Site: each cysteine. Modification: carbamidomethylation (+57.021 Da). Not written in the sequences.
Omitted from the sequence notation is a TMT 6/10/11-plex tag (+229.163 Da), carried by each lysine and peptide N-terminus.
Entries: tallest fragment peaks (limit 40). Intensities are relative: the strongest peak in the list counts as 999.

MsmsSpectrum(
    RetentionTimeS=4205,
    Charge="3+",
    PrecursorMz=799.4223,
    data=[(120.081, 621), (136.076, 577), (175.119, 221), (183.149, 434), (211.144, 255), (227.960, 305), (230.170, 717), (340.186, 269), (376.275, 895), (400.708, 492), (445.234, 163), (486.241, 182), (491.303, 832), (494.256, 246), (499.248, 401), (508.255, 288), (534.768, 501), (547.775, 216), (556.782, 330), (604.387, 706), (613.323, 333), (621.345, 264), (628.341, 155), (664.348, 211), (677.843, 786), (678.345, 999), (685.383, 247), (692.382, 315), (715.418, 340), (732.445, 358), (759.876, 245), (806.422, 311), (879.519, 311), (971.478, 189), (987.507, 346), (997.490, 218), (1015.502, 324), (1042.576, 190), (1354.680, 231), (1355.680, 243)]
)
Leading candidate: RPSDDGGTPIEYFQIDK
Confidence: confident
Runners-up: none found
Modified residues: only the fixed ones | Molecular formula: C101[13C]8H168N24[15N]2O34 | Calculated monoisotopic mass: 2395.2425 Da | Share of listed intensity explained: 78% | Bond coverage: 11 of 16 | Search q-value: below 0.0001 | Taxon: Drosophila melanogaster | Precursor neutral mass: 2395.245 Da | Order not fixed by the main ion series: R1-D4, G6-T8
Fragment ions: 120.081 = immonium F, 136.076 = immonium Y, 183.149 = internal PI-28, 211.144 = internal PI, 230.170 = intact tag, 340.186 = internal PIE, 376.275 = y_1, 400.708 = b_5^2, 491.303 = y_2, 499.248 = b_8-18^2, 508.255 = b_8^2, 547.775 = b_9-18^2, 556.782 = b_9^2, 604.387 = y_3, 613.323 = b_10^2, 677.843 = b_11^2, 678.345 = b_11^2 M+1, 685.383 = b_4, 715.418 = y_4-17, 732.445 = y_4, 879.519 = y_5, 987.507 = a_8, 997.490 = b_8-18, 1015.502 = b_8, 1042.576 = y_6, 1354.680 = b_11, 1355.680 = b_11 M+1

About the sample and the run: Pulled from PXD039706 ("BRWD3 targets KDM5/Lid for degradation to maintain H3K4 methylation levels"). The biological material was derived from Drosophila melanogaster. Experimental condition: material: embryos; time: 18-24 h after egg laying; extract: anti-HA immunoprecipitation; mixed conditions: BRWD3-HA IP and Oregon-R control IP, 3 replicates each. Protein digestion was performed with trypsin. Fragmentation by HCD; spectra measured on Orbitrap Fusion.